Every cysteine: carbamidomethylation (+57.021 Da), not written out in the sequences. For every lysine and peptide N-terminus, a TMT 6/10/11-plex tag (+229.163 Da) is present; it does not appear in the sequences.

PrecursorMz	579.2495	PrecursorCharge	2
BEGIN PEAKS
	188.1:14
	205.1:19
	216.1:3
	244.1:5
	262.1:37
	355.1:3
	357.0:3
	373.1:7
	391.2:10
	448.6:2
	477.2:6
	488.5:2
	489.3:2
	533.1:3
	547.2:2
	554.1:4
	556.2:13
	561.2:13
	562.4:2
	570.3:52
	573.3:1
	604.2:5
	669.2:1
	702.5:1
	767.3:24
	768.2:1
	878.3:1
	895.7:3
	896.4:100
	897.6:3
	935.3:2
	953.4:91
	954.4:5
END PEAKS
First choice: DGSDYEGW - 0.99
Monoisotopic mass: 1156.4876 Da; Mass error: -2.7 ppm; Cleavages seen: 5 of 7; Measured neutral mass: 1156.484 Da; Cleavage: one end was not made by the enzyme
Ions assigned: y(1)-NH3+ 188.1 | y(1)+ 205.1 | y(2)-H2O+ 244.1 | y(2)+ 262.1 | y(3)-H2O+ 373.1 | y(3)+ 391.2 | b(3)+ 489.3 | y(4)+ 554.1 | prec-H2O++ 570.3 | b(4)+ 604.2 | b(5)+ 767.3 | b(5)+ M+1 768.2 | b(6)+ 896.4 | b(6)+ M+1 897.6 | b(7)-H2O+ 935.3 | b(7)+ 953.4 | b(7)+ M+1 954.4

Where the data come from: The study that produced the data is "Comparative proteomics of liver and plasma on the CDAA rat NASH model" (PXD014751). The sample was obtained from Rattus norvegicus. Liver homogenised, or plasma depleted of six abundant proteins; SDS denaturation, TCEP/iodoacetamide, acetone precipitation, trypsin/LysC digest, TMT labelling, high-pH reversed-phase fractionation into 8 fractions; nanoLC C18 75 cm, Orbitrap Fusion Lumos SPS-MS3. Sample conditions: strain: Han Wistar (RjHan:WI); time: 12 weeks on diet; diet: CDAA and CSAA animals mixed in one TMT plex. Peptides were generated by digestion with trypsin. Setup: Orbitrap Fusion Lumos, CID. Low-resolution MS/MS; allow 0.5 m/z on fragment masses.